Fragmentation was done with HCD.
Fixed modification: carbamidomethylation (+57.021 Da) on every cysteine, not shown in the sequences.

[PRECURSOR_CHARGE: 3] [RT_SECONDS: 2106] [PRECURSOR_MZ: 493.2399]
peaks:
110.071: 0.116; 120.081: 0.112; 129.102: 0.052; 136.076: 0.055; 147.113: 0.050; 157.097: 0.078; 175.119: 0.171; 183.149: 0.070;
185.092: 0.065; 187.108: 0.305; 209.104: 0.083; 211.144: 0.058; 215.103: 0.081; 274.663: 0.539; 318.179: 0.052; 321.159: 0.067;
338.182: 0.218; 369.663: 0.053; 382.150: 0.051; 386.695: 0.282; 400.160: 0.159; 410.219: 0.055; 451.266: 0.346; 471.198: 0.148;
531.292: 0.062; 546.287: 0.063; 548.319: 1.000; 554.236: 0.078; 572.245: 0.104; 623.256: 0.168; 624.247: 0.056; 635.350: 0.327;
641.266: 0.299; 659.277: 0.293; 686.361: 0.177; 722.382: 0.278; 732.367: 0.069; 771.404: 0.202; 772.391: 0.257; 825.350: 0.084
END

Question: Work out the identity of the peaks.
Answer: imm(H) 110.07, imm(F) 120.08, imm(Y) 136.08, int SP-CO 157.10, y1 175.12, int PL-CO 183.15, int SP 185.09, int HA 209.10, int PL 211.14, y4^2+ 274.66, y5^2+ 318.18, y2-NH3 321.16, y2 338.18, b7-H2O^2+ 369.66, b3-H2O 382.15, b3 400.16, y7^2+ 410.22, y3 451.27, b4 471.20, y4-NH3 531.29, y4 548.32, b5-H2O 554.24, b5 572.25, y5 635.35, b6-H2O 641.27, b6 659.28, y6 722.38, b8-H2O 825.35

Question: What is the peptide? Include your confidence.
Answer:
1. FDHATSPSSPLYR | 99%

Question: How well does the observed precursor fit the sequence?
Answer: Compared with the calculated m/z (493.2405), the error amounts to -1.3 ppm.

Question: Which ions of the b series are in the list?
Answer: b3, b4, b5 and b6.

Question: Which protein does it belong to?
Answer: Prolyl 4-hydroxylase subunit alpha-3 (P4HA3, Q7Z4N8), residues 441 to 453.

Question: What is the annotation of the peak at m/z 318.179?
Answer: m/z 318.179 is assigned as y5^2+, that is, the last 5 residues (SPLYR), charge 2+.